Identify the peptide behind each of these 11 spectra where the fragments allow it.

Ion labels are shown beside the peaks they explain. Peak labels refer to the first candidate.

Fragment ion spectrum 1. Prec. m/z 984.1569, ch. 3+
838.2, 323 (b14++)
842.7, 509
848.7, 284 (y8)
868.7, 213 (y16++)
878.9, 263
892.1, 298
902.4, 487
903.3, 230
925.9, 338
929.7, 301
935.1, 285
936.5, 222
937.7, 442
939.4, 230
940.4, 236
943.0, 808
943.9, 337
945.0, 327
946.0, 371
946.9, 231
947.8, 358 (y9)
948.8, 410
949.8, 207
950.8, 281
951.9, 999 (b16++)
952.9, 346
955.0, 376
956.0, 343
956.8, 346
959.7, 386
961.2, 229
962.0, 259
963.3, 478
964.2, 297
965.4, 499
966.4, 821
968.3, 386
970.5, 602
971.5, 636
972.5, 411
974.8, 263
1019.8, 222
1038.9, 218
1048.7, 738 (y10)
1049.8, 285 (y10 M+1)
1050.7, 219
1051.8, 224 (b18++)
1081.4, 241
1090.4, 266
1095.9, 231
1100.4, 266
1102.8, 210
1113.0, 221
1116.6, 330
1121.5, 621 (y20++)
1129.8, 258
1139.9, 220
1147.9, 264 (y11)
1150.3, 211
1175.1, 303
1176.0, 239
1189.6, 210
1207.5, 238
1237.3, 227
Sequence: YFDLGLPHRDETDDKVTVESAEATLK selected as M+1
Confidence: unlikely, 35%

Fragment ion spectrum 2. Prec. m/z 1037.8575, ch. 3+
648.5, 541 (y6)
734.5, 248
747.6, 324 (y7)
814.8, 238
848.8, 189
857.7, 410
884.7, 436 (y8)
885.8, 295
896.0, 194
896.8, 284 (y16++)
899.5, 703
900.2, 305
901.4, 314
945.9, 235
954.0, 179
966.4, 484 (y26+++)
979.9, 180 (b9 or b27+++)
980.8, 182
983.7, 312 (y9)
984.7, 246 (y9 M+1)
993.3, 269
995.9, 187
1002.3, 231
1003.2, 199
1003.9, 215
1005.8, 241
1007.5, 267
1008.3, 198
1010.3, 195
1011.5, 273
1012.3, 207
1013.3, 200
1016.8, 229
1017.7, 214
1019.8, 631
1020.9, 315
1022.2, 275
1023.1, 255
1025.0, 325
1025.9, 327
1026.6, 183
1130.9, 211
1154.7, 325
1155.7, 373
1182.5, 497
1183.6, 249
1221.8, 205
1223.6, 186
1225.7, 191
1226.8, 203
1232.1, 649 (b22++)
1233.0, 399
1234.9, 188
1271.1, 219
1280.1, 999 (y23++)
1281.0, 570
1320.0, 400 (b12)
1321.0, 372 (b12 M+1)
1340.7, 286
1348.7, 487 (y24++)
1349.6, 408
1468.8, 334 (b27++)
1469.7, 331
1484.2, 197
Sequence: LTSLHGQLEQLVYGTEQN[+0.9840]DVHVGTISDR selected as M+1
Confidence: unlikely, 30%
Also possible: LTSLHGQLEQ[+0.9840]LVYGTEQNDVHVGTISDR selected as M+1 [unlikely, 30%]; LTSLHGQ[+0.9840]LEQLVYGTEQNDVHVGTISDR selected as M+1 [unlikely, 20%]; LTSLHGQLEQLVYGTEQ[+0.9840]NDVHVGTISDR selected as M+1 [unlikely, 10%]

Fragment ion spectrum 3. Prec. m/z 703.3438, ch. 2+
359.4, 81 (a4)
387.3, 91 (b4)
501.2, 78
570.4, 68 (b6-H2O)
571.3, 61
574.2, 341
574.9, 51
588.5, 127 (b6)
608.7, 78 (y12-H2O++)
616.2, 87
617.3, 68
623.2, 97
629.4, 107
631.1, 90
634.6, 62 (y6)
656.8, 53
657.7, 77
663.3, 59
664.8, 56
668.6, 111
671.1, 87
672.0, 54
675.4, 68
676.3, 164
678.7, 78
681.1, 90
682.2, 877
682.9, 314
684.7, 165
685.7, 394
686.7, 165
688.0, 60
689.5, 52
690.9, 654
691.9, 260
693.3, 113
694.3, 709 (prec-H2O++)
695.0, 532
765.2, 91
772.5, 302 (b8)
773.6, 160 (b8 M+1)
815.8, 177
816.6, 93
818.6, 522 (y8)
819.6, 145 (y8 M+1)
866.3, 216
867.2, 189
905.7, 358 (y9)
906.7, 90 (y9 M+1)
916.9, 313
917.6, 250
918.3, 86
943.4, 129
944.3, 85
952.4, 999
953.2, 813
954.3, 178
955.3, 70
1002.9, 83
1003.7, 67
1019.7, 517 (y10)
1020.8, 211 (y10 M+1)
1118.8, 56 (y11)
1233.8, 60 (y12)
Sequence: ATDVNSPSSSLEAK
Confidence: confident, 99%
Elemental formula: C57H96N16O25 | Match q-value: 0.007 | Cleavage: one end was not made by the enzyme | Order taken from the database: A1-T2, P7-S8, S9-K14

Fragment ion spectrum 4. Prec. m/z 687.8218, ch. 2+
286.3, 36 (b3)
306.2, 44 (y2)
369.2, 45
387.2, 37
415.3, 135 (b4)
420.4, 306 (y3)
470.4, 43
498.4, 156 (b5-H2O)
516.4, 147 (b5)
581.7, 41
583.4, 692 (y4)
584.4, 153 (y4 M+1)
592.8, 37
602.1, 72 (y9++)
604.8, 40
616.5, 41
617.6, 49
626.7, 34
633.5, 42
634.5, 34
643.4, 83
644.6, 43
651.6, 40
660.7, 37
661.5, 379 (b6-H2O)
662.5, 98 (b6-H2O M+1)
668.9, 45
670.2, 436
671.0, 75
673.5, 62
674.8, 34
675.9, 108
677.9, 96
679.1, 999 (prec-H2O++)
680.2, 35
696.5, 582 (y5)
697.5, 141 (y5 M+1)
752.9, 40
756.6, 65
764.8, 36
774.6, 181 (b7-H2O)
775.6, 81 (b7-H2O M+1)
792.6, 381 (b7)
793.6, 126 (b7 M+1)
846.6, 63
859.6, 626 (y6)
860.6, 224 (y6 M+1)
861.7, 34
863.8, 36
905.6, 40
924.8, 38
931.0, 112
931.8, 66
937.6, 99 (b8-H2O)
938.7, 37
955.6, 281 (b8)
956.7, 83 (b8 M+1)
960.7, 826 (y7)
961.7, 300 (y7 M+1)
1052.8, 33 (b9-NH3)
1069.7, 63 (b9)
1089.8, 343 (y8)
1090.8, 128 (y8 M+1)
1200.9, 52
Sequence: N[+0.9840]GLETYLYNMR
Confidence: confident, 98%
Elemental formula: C60H91N15O20S | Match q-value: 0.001 | Order taken from the database: N1-G2, M10-R11

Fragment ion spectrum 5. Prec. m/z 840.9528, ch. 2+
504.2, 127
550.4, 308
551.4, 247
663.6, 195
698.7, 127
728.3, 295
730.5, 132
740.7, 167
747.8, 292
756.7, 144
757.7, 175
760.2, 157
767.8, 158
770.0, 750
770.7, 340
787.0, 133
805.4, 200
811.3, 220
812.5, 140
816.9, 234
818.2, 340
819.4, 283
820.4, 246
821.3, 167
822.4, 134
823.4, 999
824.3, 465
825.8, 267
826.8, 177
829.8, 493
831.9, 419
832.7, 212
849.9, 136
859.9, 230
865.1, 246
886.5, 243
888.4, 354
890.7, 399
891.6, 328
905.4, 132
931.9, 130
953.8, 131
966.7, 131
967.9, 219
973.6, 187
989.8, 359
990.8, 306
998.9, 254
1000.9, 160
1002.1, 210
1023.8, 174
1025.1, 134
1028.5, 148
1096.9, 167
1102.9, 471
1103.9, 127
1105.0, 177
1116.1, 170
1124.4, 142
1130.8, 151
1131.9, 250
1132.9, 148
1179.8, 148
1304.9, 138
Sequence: unidentified

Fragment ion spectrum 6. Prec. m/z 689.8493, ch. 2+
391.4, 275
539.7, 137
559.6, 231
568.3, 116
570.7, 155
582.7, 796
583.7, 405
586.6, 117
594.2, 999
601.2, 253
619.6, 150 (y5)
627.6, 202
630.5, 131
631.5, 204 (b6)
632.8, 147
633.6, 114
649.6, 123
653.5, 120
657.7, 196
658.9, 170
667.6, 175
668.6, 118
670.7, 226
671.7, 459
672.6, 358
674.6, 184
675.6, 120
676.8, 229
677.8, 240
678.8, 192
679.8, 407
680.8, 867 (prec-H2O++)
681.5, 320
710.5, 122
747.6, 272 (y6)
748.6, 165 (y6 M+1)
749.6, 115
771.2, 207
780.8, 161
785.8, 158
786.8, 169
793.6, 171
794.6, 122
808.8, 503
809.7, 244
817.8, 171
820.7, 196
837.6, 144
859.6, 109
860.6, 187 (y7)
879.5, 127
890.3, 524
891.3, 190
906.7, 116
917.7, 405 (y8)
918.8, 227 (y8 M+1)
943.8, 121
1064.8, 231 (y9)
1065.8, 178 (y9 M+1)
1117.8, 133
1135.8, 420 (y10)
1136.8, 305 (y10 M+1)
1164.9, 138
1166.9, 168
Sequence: LEAFGIQVDEEK selected as M+1
Confidence: confident, 99%
Elemental formula: C61H96N14O22 | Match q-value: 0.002 | Order taken from the database: L1-E2, V8-K12

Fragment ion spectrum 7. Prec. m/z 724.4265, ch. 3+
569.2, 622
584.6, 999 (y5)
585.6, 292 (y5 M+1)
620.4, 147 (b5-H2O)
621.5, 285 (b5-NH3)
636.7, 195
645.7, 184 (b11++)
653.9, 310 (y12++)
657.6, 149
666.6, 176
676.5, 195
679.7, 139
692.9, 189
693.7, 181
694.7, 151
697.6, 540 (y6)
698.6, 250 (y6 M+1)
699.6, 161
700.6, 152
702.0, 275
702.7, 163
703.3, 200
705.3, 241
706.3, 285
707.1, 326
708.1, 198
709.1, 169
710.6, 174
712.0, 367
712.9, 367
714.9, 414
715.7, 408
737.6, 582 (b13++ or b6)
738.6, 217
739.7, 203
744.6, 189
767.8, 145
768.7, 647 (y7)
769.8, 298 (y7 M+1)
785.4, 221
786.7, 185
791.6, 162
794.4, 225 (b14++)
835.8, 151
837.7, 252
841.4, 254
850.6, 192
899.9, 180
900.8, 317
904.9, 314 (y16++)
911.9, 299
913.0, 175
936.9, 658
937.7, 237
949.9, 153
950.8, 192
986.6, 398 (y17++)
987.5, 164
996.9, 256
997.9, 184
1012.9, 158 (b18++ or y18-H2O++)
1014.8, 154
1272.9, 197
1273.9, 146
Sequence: QAYQFVKPLVDIALPIVQK selected as M+1
Confidence: likely, 70%
Also possible: QAYQ[+0.9840]FVKPLVDIALPIVQK [unlikely, 15%]; Q[+0.9840]AYQFVKPLVDIALPIVQK [unlikely, 5%]
A deamidated peptide is hard to tell from a heavier isotope of the unmodified one.

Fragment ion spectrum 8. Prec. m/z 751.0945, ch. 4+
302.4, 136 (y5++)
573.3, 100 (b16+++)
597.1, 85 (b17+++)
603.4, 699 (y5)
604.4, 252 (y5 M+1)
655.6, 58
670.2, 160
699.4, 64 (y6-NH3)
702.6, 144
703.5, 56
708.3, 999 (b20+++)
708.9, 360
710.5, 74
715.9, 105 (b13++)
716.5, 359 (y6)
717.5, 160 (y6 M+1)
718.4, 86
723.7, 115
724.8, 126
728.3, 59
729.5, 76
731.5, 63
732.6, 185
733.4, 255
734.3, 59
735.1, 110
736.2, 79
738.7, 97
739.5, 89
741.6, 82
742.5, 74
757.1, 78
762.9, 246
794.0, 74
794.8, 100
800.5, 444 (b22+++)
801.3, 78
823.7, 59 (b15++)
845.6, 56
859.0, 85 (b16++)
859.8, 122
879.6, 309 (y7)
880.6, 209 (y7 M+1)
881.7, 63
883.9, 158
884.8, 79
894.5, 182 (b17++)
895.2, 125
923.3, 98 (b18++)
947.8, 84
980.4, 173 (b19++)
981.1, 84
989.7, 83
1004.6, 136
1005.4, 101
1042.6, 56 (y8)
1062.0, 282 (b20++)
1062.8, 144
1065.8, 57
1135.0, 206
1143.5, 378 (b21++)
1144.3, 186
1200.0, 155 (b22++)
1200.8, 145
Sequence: TGRDPEETDKATESQAAGNYYIPSDER selected as M+1
Confidence: possible, 50%
Also possible: TGRDPEETDKATESQAAGN[+0.9840]YYIPSDER [possible, 40%]; TGRDPEETDKATESQ[+0.9840]AAGNYYIPSDER [unlikely, 10%]
A deamidated peptide is hard to tell from a heavier isotope of the unmodified one.

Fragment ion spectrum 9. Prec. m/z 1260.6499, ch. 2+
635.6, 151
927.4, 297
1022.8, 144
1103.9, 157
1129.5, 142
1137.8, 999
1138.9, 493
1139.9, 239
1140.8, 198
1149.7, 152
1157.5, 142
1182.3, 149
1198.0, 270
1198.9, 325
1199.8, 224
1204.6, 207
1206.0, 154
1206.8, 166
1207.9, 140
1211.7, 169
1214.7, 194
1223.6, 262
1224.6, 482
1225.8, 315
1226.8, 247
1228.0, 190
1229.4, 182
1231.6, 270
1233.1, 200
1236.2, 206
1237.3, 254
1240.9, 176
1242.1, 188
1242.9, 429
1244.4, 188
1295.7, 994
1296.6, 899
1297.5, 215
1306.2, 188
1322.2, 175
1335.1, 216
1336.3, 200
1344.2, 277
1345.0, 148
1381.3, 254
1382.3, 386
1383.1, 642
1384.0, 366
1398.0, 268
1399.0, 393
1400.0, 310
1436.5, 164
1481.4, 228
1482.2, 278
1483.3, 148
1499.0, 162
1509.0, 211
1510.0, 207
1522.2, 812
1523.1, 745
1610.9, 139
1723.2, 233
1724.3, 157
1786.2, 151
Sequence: no confident match

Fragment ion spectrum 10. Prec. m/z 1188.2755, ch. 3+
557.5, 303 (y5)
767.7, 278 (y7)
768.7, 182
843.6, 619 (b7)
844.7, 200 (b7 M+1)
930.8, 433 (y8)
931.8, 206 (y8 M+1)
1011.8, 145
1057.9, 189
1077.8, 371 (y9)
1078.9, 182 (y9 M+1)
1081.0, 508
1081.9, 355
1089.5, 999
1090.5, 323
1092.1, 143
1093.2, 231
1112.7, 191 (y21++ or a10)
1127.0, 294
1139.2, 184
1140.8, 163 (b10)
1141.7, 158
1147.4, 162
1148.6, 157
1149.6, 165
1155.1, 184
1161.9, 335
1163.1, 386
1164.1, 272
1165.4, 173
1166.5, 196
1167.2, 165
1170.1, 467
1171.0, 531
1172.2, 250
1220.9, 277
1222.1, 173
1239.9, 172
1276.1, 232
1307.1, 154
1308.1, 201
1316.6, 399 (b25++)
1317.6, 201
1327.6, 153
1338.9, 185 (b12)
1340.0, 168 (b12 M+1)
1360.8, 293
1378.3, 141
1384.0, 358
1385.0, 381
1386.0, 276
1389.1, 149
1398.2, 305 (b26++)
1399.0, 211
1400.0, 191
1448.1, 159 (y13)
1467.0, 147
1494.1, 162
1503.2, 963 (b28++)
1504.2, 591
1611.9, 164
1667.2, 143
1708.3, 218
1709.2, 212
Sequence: RDDDILDPAEVVQ[+0.9840]SLSTGDSGSLLM[+15.9949]YPIPTVIK selected as M+1
Confidence: likely, 80%
Also possible: RDDDILDPAEVVQSLSTGDSGSLLM[+15.9949]YPIPTVIK selected as M+2 [unlikely, 10%]
A deamidated peptide is hard to tell from a heavier isotope of the unmodified one.

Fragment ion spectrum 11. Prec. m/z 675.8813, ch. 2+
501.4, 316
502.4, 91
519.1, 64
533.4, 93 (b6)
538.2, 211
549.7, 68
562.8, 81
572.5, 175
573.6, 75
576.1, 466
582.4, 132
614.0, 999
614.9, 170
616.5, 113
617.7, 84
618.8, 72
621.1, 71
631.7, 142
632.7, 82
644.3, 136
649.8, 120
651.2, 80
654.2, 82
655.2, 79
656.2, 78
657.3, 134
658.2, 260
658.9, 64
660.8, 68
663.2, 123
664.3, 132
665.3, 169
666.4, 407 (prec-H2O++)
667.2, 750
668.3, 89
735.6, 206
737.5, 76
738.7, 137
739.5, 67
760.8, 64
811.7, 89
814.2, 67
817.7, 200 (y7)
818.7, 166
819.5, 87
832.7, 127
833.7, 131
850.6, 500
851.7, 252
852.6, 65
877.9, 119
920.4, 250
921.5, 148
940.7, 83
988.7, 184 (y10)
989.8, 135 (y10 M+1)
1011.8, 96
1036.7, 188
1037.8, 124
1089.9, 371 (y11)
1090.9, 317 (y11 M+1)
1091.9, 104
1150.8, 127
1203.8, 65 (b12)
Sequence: M[+15.9949]ITGGGPYALILK selected as M+1
Confidence: unlikely, 35%

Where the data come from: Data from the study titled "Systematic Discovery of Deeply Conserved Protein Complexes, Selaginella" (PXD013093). Derived from Selaginella moellendorffii. Proteins were digested with trypsin. The mass spectrometer was Orbitrap Fusion Lumos. Fragment tolerance: 0.5 m/z.